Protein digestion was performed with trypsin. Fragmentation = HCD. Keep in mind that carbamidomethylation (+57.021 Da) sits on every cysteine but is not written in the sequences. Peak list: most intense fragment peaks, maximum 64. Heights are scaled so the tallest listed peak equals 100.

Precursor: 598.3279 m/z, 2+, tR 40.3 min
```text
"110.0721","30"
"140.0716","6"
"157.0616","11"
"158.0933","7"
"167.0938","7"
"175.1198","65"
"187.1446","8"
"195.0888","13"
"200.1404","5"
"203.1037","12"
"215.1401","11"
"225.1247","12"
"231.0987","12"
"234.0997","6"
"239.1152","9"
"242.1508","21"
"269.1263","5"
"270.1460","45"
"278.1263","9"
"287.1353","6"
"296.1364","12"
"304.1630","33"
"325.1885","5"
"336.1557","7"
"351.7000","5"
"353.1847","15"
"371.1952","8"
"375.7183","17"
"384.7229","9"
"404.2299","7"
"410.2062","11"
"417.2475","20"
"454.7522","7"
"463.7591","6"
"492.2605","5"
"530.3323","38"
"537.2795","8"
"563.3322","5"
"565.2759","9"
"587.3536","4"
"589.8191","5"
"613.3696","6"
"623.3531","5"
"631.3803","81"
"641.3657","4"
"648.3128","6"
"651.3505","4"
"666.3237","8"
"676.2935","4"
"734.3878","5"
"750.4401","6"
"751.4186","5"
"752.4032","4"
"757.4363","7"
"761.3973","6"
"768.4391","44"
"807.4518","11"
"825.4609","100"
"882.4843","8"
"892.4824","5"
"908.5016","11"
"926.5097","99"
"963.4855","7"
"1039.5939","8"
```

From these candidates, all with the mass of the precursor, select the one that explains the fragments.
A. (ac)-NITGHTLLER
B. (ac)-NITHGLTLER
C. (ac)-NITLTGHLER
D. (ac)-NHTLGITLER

The answer is A. The counts of b and y ions that match are 16 for A, 13 for B, 11 for C and 8 for D.

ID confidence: 0.99
Annotated peaks:
- imm H, 110.0721
- b1, 157.0616
- y1-NH3, 158.0933
- internal GH-CO, 167.0938
- y1, 175.1198
- internal IT-CO, 187.1446
- internal GH, 195.0888
- internal IT, 215.1401
- internal HT, 239.1152
- a2, 242.1508
- b2, 270.1460
- internal TGH-H2O, 278.1263
- y2-NH3, 287.1353
- internal TGH, 296.1364
- y2, 304.1630
- b3-H2O, 353.1847
- b3, 371.1952
- y6-H2O(2+), 375.7183
- y6(2+), 384.7229
- y7-H2O(2+), 404.2299
- b4-H2O, 410.2062
- y3, 417.2475
- y8-H2O(2+), 454.7522
- y8(2+), 463.7591
- y4, 530.3323
- a5, 537.2795
- b5, 565.2759
- precursor-NH3(2+), 589.8191
- y5-H2O, 613.3696
- y5, 631.3803
- b6-H2O, 648.3128
- b6, 666.3237
- y6-NH3, 751.4186
- b7-H2O, 761.3973
- y6, 768.4391
- y7-H2O, 807.4518
- y7, 825.4609
- y8-H2O, 908.5016
- y8, 926.5097
- y9, 1039.5939